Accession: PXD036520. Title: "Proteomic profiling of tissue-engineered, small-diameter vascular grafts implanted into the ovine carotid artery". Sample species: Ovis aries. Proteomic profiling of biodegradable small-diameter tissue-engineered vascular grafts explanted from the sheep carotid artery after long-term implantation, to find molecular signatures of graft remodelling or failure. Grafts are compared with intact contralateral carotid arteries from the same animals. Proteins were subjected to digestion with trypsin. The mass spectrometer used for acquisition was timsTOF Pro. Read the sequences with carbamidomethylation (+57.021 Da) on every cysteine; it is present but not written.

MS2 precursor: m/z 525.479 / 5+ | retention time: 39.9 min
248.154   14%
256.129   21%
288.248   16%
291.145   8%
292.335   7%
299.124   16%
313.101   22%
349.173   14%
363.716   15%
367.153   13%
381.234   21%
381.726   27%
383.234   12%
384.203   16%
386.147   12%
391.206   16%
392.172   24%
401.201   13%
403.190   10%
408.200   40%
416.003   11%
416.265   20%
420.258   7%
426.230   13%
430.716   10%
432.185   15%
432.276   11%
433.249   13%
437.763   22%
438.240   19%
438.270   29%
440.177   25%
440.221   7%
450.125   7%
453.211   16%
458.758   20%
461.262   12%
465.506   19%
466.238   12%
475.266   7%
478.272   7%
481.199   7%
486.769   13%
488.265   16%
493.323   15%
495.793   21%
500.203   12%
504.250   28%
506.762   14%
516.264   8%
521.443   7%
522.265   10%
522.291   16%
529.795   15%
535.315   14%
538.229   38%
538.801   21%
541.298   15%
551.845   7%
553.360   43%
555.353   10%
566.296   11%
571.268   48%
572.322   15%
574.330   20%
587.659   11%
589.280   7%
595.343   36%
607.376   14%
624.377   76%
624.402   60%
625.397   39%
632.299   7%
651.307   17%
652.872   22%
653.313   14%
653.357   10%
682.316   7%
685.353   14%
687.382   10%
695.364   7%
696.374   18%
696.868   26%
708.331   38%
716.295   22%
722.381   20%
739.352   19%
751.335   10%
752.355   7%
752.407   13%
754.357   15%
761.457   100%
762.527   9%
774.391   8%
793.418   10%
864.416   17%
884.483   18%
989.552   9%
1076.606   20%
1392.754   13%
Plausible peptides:
1. [Carbamyl]-AVGHLDDLPGTLSDLSDLHAHKLR, probability 0.40
2. anything else, probability 0.60
Measured neutral mass: 2622.359 Da
Ion assignments: 256.129 (int PGT), 381.234 (y6²⁺), 408.200 (b4), 453.211 (int SDLH), 486.769 (y8-NH3²⁺), 529.795 (y9-H2O²⁺), 538.801 (y9²⁺), 553.360 (y4), 595.343 (y10²⁺), 607.376 (y5-NH3), 624.402 (y5), 696.374 (y12²⁺), 751.335 (b7), 761.457 (y6), 774.391 (b15²⁺), 864.416 (b8), 989.552 (y8), 1076.606 (y9)